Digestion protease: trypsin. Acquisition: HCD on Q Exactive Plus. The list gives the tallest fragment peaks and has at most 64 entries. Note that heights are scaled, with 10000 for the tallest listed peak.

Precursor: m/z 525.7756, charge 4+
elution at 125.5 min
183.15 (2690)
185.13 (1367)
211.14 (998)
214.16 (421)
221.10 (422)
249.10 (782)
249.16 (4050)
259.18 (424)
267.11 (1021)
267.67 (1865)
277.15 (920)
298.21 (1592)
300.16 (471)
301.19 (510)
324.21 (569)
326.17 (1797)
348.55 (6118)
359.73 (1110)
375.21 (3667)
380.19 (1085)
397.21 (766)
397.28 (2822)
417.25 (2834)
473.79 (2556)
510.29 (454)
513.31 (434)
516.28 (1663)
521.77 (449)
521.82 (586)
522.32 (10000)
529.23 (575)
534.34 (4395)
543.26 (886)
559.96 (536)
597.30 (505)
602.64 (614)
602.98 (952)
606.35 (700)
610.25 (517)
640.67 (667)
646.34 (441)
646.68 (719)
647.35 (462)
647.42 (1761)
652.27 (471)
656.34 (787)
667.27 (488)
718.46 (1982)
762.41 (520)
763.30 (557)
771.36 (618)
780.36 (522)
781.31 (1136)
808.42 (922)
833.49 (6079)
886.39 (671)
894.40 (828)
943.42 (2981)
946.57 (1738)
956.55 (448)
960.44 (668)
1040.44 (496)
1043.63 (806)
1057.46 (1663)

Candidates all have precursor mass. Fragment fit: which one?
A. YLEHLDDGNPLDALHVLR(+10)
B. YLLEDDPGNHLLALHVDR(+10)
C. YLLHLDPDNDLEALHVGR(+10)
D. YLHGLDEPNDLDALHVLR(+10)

A, sequence YLEHLDDGNPLDALHVLR(+10).

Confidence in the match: high, 99%
Fragment assignments: 522.32 y9++, 348.55 y9+++, 833.49 y7+, 534.34 y4+, 249.16 a2+, 943.42 b8+, 417.25 y7++, 397.28 y3+, 183.15 int(PL-CO), 473.79 y8++, 718.46 y6+, 267.67 y4++, 326.17 int(PLD), 647.42 y5+, 946.57 y8+, 1057.46 b9+, 298.21 y2+, 185.13 y1+, 359.73 y6++, 380.19 int(LEH), 267.11 int(EH), 211.14 int(PL), 277.15 b2+, 543.26 b4+, 1043.63 y9+, 656.34 b5+, 249.10 int(EH-H2O), 397.21 int(PLDA), 646.68 y17+++ isotope, 886.39 b7+, 771.36 b6+, 529.23 b9++, 324.21 y5++, 1040.44 b9-NH3+, 300.16 int(LDA), 647.35 int(PLDALH), 510.29 int(PLDAL), 646.34 y17+++, 513.31 y9-H2O++